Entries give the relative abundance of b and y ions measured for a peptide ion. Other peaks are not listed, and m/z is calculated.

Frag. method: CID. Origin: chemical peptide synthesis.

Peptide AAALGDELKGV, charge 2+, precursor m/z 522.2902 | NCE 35
175.1077 12 y2
214.1186 23 b3
303.2027 16 y3
327.2027 21 b4
384.2242 8 b5
415.7346 4 y8++
416.2867 13 y4
435.2400 6 b9++
451.2531 24 y9++
463.7507 16 b10++
486.7717 5 y10++
499.2511 31 b6
545.3293 6 y5
628.2937 7 b7
660.3563 19 y6
717.3777 100 y7
741.3777 26 b8
830.4618 25 y8
869.4727 45 b9
901.4989 18 y9
926.4942 18 b10

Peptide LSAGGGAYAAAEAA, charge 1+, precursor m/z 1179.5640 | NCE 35
432.2089 1 y5
514.2620 2 b7
666.3093 3 y7
677.3253 8 b8
748.3624 12 b9
819.3995 28 b10
890.4366 10 b11
908.4108 3 y11
979.4479 6 y12
1019.4792 66 b12
1066.4800 2 y13
1090.5164 100 b13

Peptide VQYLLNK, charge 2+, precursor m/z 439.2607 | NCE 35
228.1343 33 b2
244.1656 1 y4++
261.1557 4 y2
374.2398 5 y3
389.7265 7 y6++
391.1976 6 b3
487.3239 9 y4
504.2816 3 b4
617.3657 3 b5
650.3872 100 y5
731.4086 1 b6
778.4457 4 y6

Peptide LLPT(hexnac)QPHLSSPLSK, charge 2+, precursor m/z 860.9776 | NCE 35
444.2816 4 y4
531.3137 2 y5
547.3036 2 y10++
618.3457 3 y6
628.3552 1 b4
687.8668 1 b11++
731.4298 8 y7
744.4089 2 b12++
747.8936 100 y12++
787.9249 3 b13++
804.4356 4 y13++
868.4887 2 y8
965.5414 24 y9
1093.6000 1 y10
1190.6416 2 b9
1494.7799 5 y12

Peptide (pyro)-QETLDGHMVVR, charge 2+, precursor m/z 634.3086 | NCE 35
241.0819 2 b2
274.1874 19 y2
321.1812 7 y5++
342.1296 23 b3
349.6920 19 y6++
373.2558 34 y3
407.2054 22 y7++
455.2137 12 b4
463.7475 19 y8++
504.2963 71 y4
514.2713 35 y9++
570.2406 8 b5
578.7926 2 y10++
641.3552 23 y5
698.3766 100 y6
764.3210 32 b7
813.4036 87 y7
895.3615 21 b8
926.4877 6 y8
994.4299 21 b9
1027.5353 1 y9
1093.4983 20 b10

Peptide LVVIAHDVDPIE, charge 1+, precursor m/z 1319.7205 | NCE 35
633.4083 8 b6
748.4352 20 b7
824.3785 9 y7
847.5036 24 b8
895.4156 5 y8
962.5306 100 b9
1008.4996 3 y9
1059.5834 3 b10
1107.5681 3 y10
1172.6674 30 b11

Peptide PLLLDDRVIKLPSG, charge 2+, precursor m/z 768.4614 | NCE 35
260.1241 31 y3
324.2282 7 b3
373.2082 17 y4
412.2372 1 b7++
437.3122 3 b4
461.7715 4 b8++
492.7955 2 y9++
501.3031 15 y5
518.3135 5 b9++
550.3090 3 y10++
552.3392 13 b5
582.3610 29 b10++
606.8510 5 y11++
614.3872 4 y6
638.9030 96 b11++
663.3930 10 y12++
667.3661 16 b6
687.4294 21 b12++
713.4556 5 y7
719.9351 10 y13++
730.9454 64 b13++
823.4672 7 b7
869.5567 16 y8
922.5356 12 b8
984.5837 20 y9
1035.6198 43 b9
1099.6106 9 y10
1163.7147 48 b10
1212.6947 5 y11
1276.7987 100 b11
1325.7787 3 y12

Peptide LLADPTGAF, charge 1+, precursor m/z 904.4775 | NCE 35
395.1925 2 y4
413.2395 2 b4
492.2453 60 y5
510.2922 2 b5
607.2722 23 y6
611.3399 9 b6
668.3614 23 b7
678.3093 9 y7
739.3985 100 b8
791.3934 1 y8

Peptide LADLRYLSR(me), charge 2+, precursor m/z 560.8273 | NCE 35
189.1346 2 y1
300.1554 1 b3
354.7112 1 y5++
389.2507 1 y3
411.2532 100 y6++
468.7667 4 y7++
504.2853 2 y8++
552.3140 14 y4
845.4880 1 b7
932.5200 3 b8